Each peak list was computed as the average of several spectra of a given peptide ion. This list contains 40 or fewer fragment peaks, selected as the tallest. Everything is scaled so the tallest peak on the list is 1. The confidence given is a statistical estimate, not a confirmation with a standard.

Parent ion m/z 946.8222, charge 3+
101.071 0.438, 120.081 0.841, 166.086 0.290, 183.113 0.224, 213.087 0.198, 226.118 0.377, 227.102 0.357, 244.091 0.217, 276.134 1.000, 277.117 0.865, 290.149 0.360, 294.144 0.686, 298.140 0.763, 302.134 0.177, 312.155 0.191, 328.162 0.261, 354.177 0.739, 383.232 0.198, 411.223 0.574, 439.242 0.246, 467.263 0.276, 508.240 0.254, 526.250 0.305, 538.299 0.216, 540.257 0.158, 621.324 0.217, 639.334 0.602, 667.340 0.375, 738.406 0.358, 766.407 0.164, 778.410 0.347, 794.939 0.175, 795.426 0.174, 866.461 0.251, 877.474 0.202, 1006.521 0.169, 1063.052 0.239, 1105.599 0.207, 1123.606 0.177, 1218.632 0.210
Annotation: 166.086 [y1 +F], 294.144 [y2 +Q], 526.250 [b5], 639.334 [b6 +I], 738.406 [b7 +V], 795.426 [b8 +G], 866.461 [b9 +A], 1123.606 [b12 +GTV], 276.134 [y2-H2O], 277.117 [y2-NH3], 508.240 [b5-H2O], 621.324 [b6-H2O], 1006.521 [b11-H2O], 1105.599 [b12-H2O], 298.140 [int PEA], 302.134 [int TEA], 328.162 [int AGAQ], 354.177 [int PQQ], 411.223 [int PEAI], 467.263 [int PQQL], 538.299 [int PQQLA], 667.340 [int PQQLAE], 101.071 [imm(Q)], 120.081 [imm(F)]
Proposed peptide: EVPEAIVGAGTVLNPQQLAEVTEAGAQF
Confidence: 0.90
Other possibilities: none
Matched intensity: 73%; Cleavages seen: 8 of 27; Protein match: KHG/KDPG aldolase (eda, P0A955); Position in protein: 63-90; Taxon: Escherichia coli; Order not fixed by the main ion series: E1-A5, G10-V12, L13-A26

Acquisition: The sample is from Escherichia coli. Fragmented by HCD.